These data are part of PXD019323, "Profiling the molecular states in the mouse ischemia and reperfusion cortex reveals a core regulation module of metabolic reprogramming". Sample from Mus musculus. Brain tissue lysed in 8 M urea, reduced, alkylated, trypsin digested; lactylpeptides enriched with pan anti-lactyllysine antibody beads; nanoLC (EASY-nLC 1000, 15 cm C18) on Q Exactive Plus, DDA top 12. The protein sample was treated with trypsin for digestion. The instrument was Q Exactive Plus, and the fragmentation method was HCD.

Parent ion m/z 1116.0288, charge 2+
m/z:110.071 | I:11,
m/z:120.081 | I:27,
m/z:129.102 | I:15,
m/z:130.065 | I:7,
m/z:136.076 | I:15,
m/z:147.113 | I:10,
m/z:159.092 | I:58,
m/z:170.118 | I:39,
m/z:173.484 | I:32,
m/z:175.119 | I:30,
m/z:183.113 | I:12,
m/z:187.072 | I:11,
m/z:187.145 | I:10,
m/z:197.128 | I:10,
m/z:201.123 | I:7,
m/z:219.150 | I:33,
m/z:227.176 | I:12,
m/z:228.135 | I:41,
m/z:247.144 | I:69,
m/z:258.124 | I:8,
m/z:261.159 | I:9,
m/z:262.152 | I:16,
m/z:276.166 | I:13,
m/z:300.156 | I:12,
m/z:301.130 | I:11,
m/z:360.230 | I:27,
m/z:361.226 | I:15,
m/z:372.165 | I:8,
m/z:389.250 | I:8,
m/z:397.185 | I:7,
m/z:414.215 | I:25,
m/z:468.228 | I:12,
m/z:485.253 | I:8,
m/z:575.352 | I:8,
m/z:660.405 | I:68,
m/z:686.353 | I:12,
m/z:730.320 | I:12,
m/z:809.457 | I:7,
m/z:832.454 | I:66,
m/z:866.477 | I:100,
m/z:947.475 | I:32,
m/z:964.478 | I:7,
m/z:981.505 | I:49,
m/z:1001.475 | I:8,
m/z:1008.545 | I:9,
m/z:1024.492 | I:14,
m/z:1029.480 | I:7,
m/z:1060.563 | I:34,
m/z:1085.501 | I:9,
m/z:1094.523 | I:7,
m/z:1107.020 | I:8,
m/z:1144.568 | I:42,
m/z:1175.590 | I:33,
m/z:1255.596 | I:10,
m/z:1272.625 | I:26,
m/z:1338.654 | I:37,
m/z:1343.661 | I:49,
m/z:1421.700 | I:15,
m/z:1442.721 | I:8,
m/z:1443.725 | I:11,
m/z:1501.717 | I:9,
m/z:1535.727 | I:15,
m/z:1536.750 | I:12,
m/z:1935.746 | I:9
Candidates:
#1 LNWAFNM(+15.99)YDLDGDGK(+86.04)ITR [0.90]
PTMs: oxidation on M7 and hydroxyisobutyrylation on K15
Elemental formula: C99H147N25O32S
Calculated mass: 2230.0365 Da
Error: +2.9 ppm
Share of listed intensity explained: 41%
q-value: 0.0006
Organism: Mus musculus
Neutral mass: 2230.043 Da
Ion assignments: 120.081 -> imm F; 136.076 -> imm Y; 159.092 -> imm W; 175.119 -> y1; 228.135 -> b2; 276.166 -> y2; 372.165 -> int NWA; 389.250 -> y3; 397.185 -> b3-NH3; 414.215 -> b3; 468.228 -> b4-NH3; 485.253 -> b4; 660.405 -> y5; 832.454 -> y7; 947.475 -> y8; 1060.563 -> y9; 1107.020 -> p-H2O²⁺; 1175.590 -> y10; 1338.654 -> y11; 1421.700 -> y12-CH4SO; 1535.727 -> y13-CH4SO